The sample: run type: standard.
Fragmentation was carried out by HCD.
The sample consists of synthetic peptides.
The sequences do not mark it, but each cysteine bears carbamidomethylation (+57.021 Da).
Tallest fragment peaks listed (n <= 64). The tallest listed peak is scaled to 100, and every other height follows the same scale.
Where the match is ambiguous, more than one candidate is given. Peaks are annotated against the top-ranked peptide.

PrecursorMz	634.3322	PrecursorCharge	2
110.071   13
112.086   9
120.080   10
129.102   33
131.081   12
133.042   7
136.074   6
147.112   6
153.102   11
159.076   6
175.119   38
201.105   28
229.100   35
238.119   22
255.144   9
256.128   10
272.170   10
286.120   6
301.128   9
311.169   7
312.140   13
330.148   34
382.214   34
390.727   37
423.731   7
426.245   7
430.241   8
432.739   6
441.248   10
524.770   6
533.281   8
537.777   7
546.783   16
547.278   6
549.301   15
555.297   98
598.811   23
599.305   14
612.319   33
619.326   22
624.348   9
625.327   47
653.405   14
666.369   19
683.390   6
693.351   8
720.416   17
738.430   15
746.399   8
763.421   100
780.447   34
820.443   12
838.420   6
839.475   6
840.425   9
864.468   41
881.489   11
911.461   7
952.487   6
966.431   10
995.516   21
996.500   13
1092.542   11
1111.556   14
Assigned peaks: 175.119 y(1), 272.170 y(2), 430.241 y(4), 683.390 y(6), 780.447 y(7), 390.727 y(7)^2, 881.489 y(8), 441.248 y(8)^2, 555.297 y(10)^2, 598.811 y(11)^2, 159.076 b(2), 256.128 b(3), 838.420 b(8), 996.500 b(10), 547.278 b(11)^2, 255.144 y(2)-17, 666.369 y(6)-17, 763.421 y(7)-17, 382.214 y(7)-17^2, 864.468 y(8)-17, 432.739 y(8)-17^2, 995.516 y(9)-17, 1092.542 y(10)-17, 546.783 y(10)-17^2, 238.119 b(3)-18, 131.081 a(2), 625.327 prec-18^2, 201.105 internal-PM-28, 229.100 internal-PM, 330.148 internal-PMT, 112.086 imm R-17
Best candidate: ASPMTPPRASPR
Probability correct: 99%
Precursor mass error: -0.3 ppm | Matched intensity: 67% | Cleavages seen: 9 of 11 | Precursor neutral mass: 1266.650 Da